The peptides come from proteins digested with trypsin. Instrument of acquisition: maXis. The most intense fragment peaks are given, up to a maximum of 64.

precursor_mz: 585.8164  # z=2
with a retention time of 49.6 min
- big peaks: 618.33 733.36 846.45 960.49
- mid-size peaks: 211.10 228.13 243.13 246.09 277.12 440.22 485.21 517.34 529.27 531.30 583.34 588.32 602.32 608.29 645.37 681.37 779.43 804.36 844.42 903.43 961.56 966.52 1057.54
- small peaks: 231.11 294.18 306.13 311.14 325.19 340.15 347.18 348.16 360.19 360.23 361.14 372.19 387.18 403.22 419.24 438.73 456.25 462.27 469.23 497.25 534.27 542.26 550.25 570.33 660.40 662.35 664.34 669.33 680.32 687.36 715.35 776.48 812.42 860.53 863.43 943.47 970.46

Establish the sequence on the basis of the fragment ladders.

A neutral mass of 1169.618 Da follows from the precursor at m/z 585.8164 with charge 2+.

y series, read from the C-terminus, beginning at water plus a proton (19.018):
y? 531.30: +512.28 = an open gap
y? 618.33: +87.03 = S
y? 733.36: +115.03 = D
y? 846.45: +113.09 = L/I
y? 960.49: +114.04 = N
y? 1057.54: +97.05 = P
Going from the last y ion to the whole peptide (MH+): 113.09 = L/I

Sequence with mass gaps: LPNLDS<512.28>. L stands for leucine or isoleucine, which have the same mass.

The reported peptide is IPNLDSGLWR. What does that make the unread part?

Gap 512.28 -> GLWR (512.286)
Calculated mass 1169.619 Da; observed 1169.618 Da.

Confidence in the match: very high
Fragment ions: 325.19 [b3] | 440.22 [internal PNLD] | 529.27 [y9^2] | 531.30 [y4] | 618.33 [y5] | 680.32 [b7-17] | 715.35 [y6-18] | 733.36 [y6] | 846.45 [y7] | 943.47 [y8-17] | 960.49 [y8] | 1057.54 [y9]